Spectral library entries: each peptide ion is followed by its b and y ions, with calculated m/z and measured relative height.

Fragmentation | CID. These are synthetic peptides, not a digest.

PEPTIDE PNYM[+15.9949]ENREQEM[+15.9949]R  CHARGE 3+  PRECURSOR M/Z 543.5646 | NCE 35
212.103 / 5% b2; 322.154 / 5% y2; 375.166 / 2% b3; 489.725 / 9% y7++; 522.202 / 100% b4
525.719 / 2% b8++; 554.246 / 4% y8++; 579.255 / 1% y4; 627.764 / 8% y9++; 651.244 / 3% b5
654.270 / 8% b10++; 708.298 / 1% y5; 709.295 / 33% y10++; 766.317 / 24% y11++

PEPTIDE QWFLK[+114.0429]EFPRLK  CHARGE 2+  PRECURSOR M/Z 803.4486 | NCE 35
260.197 / 2% y2; 315.145 / 8% b2; 409.221 / 2% b5++; 416.298 / 10% y3; 462.214 / 13% b3
473.743 / 1% b6++; 513.351 / 100% y4; 516.303 / 11% y7++; 547.277 / 3% b7++; 572.846 / 15% y8++
575.298 / 7% b4; 646.380 / 34% y9++; 660.419 / 92% y5; 673.854 / 8% b9++; 730.396 / 40% b10++
739.419 / 26% y10++; 789.462 / 64% y6; 817.436 / 7% b5; 946.478 / 16% b6; 1031.600 / 41% y7
1093.547 / 21% b7; 1144.684 / 31% y8; 1190.599 / 3% b8; 1291.752 / 27% y9; 1346.700 / 2% b9
1459.784 / 4% b10

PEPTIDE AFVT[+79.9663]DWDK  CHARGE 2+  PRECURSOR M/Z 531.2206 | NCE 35
219.113 / 53% b2; 262.140 / 10% y2; 318.181 / 8% b3; 372.634 / 5% y5++; 422.168 / 24% y6++
448.219 / 17% y3; 495.702 / 27% y7++; 499.195 / 28% b4; 563.246 / 18% y4; 614.222 / 14% b5
744.260 / 38% y5; 800.302 / 6% b6; 843.328 / 100% y6; 915.328 / 32% b7; 990.397 / 2% y7

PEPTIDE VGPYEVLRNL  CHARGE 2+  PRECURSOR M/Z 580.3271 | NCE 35
246.145 / 4% y2; 402.246 / 14% y3; 417.213 / 2% b4; 457.758 / 5% b8++; 502.282 / 100% y8++
514.780 / 9% b9++; 515.330 / 31% y4; 530.793 / 11% y9++; 546.256 / 6% b5; 614.398 / 14% y5
645.324 / 6% b6; 743.441 / 13% y6; 758.408 / 9% b7; 906.504 / 3% y7; 914.509 / 17% b8
1003.557 / 2% y8; 1028.552 / 2% b9; 1060.579 / 2% y9

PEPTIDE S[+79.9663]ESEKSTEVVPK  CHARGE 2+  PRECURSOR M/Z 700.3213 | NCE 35
244.166 / 100% y2; 297.048 / 2% b2; 336.700 / 1% y6++; 343.234 / 22% y3; 364.629 / 3% b6++
380.216 / 1% y7++; 384.080 / 2% b3; 415.152 / 9% b7++; 442.302 / 27% y4; 444.263 / 7% y8++
479.674 / 1% b8++; 508.785 / 3% y9++; 513.123 / 6% b4; 529.208 / 11% b9++; 552.301 / 81% y10++
571.345 / 12% y5; 578.742 / 10% b10++; 616.822 / 55% y11++; 627.268 / 7% b11++; 641.218 / 8% b5
672.393 / 39% y6; 728.250 / 1% b6; 759.425 / 38% y7; 829.298 / 2% b7; 887.520 / 17% y8
958.340 / 9% b8; 1016.562 / 7% y9; 1057.409 / 13% b9; 1103.594 / 3% y10; 1156.477 / 69% b10
1253.530 / 2% b11

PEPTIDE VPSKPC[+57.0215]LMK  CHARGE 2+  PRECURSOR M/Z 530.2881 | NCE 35
197.128 / 3% b2; 278.153 / 1% y2; 284.160 / 1% b3; 391.237 / 2% y3; 412.255 / 4% b4
432.228 / 6% y7++; 457.235 / 1% b8++; 480.754 / 100% y8++; 509.308 / 1% b5; 648.321 / 22% y5
669.339 / 2% b6; 776.416 / 4% y6; 782.423 / 3% b7; 863.448 / 15% y7; 913.463 / 7% b8
960.501 / 4% y8

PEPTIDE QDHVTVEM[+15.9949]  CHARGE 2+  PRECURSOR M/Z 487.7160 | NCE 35
166.053 / 74% y1; 295.096 / 44% y2; 381.152 / 4% b3; 394.164 / 22% y3; 405.193 / 11% b7++
480.220 / 11% b4; 495.212 / 11% y4; 581.268 / 22% b5; 594.280 / 4% y5; 680.336 / 70% b6
809.379 / 100% b7

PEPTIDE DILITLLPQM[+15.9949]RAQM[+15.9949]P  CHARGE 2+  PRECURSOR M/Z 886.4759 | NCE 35
263.106 / 1% y2; 342.202 / 2% b3; 391.165 / 2% y3; 455.286 / 2% b4; 552.270 / 1% y9++
556.334 / 4% b5; 618.303 / 3% y5; 659.336 / 2% y11++; 669.418 / 20% b6; 715.878 / 7% y12++
755.427 / 5% b13++; 765.338 / 6% y6; 772.420 / 24% y13++; 782.502 / 36% b7; 828.962 / 100% y14++
990.450 / 92% y8; 1103.534 / 23% y9; 1154.649 / 2% b10; 1216.618 / 5% y10; 1310.750 / 1% b11
1317.665 / 7% y11; 1381.787 / 6% b12; 1509.846 / 11% b13

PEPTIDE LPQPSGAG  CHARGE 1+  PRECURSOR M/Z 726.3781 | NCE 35
291.130 / 4% y4; 339.203 / 20% b3; 388.183 / 100% y5; 436.255 / 2% b4; 516.241 / 26% y6
523.287 / 9% b5; 580.309 / 13% b6; 613.294 / 30% y7; 651.346 / 46% b7

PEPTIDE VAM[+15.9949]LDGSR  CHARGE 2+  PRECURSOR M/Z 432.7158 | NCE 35
171.113 / 13% b2; 175.119 / 11% y1; 262.151 / 8% y2; 318.148 / 49% b3; 319.172 / 39% y3
347.663 / 100% y6++; 383.182 / 36% y7++; 546.259 / 10% b5; 547.283 / 88% y5; 603.281 / 6% b6
690.313 / 3% b7; 694.319 / 52% y6; 765.356 / 12% y7